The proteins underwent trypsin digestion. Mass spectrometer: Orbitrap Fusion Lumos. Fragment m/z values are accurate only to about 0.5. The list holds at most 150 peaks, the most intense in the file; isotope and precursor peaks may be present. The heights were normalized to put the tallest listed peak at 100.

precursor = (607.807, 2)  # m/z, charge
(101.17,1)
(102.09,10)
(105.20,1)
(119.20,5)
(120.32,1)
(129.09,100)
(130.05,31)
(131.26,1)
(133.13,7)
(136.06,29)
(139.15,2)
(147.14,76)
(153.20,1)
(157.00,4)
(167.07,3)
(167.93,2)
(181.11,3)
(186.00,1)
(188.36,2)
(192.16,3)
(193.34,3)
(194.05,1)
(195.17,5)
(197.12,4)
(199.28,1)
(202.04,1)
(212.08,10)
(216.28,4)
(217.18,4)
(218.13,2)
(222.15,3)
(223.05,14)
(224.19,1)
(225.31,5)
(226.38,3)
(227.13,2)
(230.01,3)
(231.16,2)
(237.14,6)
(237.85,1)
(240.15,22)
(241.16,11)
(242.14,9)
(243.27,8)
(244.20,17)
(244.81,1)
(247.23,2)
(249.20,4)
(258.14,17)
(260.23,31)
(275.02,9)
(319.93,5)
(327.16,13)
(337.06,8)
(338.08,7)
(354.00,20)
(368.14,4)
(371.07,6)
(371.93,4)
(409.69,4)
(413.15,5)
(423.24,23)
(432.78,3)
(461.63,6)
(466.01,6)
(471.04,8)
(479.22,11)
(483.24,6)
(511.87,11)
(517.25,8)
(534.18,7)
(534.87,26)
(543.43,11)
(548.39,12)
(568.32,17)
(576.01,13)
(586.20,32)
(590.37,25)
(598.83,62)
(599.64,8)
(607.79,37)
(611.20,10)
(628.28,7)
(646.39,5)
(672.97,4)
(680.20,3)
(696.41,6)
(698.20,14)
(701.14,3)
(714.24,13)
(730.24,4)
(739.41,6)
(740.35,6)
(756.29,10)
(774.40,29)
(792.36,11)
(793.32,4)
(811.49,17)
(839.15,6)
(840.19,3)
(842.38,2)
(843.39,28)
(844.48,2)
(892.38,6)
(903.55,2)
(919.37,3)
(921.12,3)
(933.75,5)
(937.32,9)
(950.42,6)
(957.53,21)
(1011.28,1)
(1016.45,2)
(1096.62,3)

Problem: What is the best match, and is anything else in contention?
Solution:
1. EQNEKYYLK, 99%

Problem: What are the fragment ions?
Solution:
m/z 147.14: y1
m/z 260.23: y2
m/z 423.24: y3
m/z 586.20: y4
m/z 843.39: y6
m/z 957.53: y7
m/z 479.22: y7²⁺
m/z 543.43: y8²⁺
m/z 258.14: b2
m/z 792.36: b6
m/z 129.09: y1-H2O
m/z 568.32: y4-H2O
m/z 696.41: y5-H2O
m/z 240.15: b2-H2O
m/z 483.24: b4-H2O
m/z 611.20: b5-H2O
m/z 774.40: b6-H2O
m/z 937.32: b7-H2O
m/z 102.09: a1
m/z 598.83: parent-H2O²⁺
m/z 136.06: imm Y
m/z 793.32: b6 M+1
m/z 844.48: y6 M+1

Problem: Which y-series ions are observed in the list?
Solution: y1, y2, y3, y4, y6, y7 and y8.